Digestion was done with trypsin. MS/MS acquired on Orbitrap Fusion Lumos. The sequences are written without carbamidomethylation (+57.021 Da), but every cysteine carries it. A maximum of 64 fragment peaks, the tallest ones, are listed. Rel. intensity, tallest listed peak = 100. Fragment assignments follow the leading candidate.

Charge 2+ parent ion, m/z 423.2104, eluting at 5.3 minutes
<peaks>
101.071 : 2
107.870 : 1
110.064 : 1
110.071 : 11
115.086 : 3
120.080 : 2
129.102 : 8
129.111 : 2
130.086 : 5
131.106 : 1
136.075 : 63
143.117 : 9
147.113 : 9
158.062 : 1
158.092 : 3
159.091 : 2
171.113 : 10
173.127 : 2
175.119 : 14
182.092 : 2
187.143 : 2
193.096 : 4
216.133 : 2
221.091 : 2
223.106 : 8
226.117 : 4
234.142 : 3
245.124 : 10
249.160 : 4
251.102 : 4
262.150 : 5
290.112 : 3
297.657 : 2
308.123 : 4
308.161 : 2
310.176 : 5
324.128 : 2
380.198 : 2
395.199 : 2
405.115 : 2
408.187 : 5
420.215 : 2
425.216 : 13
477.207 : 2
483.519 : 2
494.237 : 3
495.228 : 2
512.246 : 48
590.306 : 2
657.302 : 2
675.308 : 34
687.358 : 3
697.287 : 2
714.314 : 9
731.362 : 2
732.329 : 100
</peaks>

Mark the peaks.
y1 +R = 175.12, y2 +S = 262.15, y3 +Y = 425.22, y4 +S = 512.25, y5 +Y = 675.31, y6 +G = 732.33, b2 +LG = 171.11, y1-NH3 = 158.09, y2-NH3 = 245.12, y3-NH3 = 408.19, y4-H2O = 494.24, y5-H2O = 657.30, y6-H2O = 714.31, a2 = 143.12, internal GY-CO = 193.10, internal GY = 221.09, internal YS-CO = 223.11, internal YS = 251.10, internal GYS-H2O = 290.11, internal GYS = 308.12, imm. Y = 136.08

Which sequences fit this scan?
LGYSYSR
Estimated confidence: firm

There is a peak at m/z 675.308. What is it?
The identity of the m/z 675.308 peak is y5: the last 5 residues (YSYSR), charge 1+.

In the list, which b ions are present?
b2.